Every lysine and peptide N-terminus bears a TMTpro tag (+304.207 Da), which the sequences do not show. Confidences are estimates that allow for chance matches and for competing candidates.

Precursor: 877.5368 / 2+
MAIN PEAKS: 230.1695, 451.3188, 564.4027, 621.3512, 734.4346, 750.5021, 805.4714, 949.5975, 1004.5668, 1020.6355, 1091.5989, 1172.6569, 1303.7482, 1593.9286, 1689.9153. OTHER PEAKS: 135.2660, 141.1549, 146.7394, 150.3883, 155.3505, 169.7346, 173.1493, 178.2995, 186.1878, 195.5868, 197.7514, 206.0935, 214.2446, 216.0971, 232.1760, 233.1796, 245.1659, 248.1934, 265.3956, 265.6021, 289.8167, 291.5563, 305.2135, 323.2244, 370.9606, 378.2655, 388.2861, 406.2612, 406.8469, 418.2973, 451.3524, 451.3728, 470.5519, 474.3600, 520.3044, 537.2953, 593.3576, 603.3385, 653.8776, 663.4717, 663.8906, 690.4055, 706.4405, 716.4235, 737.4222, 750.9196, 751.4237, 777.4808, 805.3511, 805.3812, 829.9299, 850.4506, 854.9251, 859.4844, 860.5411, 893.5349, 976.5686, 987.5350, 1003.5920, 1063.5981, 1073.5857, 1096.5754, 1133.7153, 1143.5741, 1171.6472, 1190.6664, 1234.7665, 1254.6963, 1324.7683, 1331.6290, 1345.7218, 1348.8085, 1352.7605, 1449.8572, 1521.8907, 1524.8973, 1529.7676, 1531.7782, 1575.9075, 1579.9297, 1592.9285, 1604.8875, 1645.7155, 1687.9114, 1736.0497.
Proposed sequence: TNTLAAQSVIK
Probability correct: 99%
Formula: C65[13C]14H138N16[15N]4O23 | Mass error: -0.2 ppm | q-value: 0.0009 | From protein: Vesicle transport protein USE1 (Use1, Q9CQ56) | Order not fixed by the main ion series: A6-Q7
Assigned peaks:
  451.3188 y1
  564.4027 y2
  663.4717 y3
  750.5021 y4
  949.5975 y6
  1020.6355 y7
  1133.7153 y8
  1234.7665 y9
  1348.8085 y10
  406.2612 b1
  520.3044 b2
  621.3512 b3
  734.4346 b4
  805.4714 b5
  1004.5668 b7
  1091.5989 b8
  1190.6664 b9
  1303.7482 b10
  603.3385 b3-H2O
  716.4235 b4-H2O
  859.4844 b6-NH3
  987.5350 b7-NH3
  1073.5857 b8-H2O
  1172.6569 b9-H2O
  378.2655 a1
  593.3576 a3
  706.4405 a4
  777.4808 a5
  976.5686 a7
  1063.5981 a8
  216.0971 internal-NT
  305.2135 tag ion

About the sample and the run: The sample was obtained from Mus musculus. Tissue pulverised in liquid nitrogen; whole-tissue lysate in Laemmli buffer or low-soluble fraction after SDS/water washes; S-Trap trypsin digestion, TMT16plex labelling, high-pH RP fractionation; nano-LC C18 on Orbitrap Fusion Lumos, positive DDA. The sample: strain: C57BL/6J; genotype: wild type; mixed in run: ages 6, 15, 24 and 30 months. Peptides were produced with trypsin as the protease. Measured on Orbitrap Fusion Lumos.